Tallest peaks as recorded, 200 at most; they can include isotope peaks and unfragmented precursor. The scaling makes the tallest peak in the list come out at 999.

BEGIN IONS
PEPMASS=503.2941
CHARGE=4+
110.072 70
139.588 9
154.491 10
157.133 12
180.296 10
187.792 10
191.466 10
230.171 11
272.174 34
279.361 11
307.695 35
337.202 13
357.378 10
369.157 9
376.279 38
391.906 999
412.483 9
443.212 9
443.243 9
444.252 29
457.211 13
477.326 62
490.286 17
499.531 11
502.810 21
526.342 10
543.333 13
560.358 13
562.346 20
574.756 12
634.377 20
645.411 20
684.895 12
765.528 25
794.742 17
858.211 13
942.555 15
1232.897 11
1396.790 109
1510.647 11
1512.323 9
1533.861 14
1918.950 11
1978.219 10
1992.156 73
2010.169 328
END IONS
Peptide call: (tmt)-IAEMGRPILGEHTK(tmt) (prob. 0.90)
Elemental formula: C83[13C]8H154N22[15N]2O24S
Precursor error: -1.2 ppm
Backbone bonds with an ion: 6 of 13
Observed mass: 2009.147 Da
Order not fixed by the main ion series: I1-E3, M4-R6, P7-G10
Fragment ions: 110.072 (Imm-H) | 230.171 (tag ion) | 307.695 (y(3)^2+) | 376.279 (y(1)) | 444.252 (b(6)^2+) | 477.326 (y(2)) | 543.333 (b(3)) | 562.346 (y(8)^2+) | 634.377 (b(10)^2+) | 1396.790 (b(11)) | 1533.861 (b(12)) | 2010.169 (p)

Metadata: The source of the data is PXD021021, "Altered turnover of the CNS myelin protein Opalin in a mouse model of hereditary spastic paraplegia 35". Sample origin: Mus musculus. Conditions of this sample: material: brain myelin; mixed conditions: wild type and FA2H knockout at 6, 13 and 17 months. Digestion protease: trypsin. Measurements were performed with LTQ Orbitrap Velos as the instrument. Peaks come from MaxQuant's processed lists, in which most multiply charged fragments are given as 1+.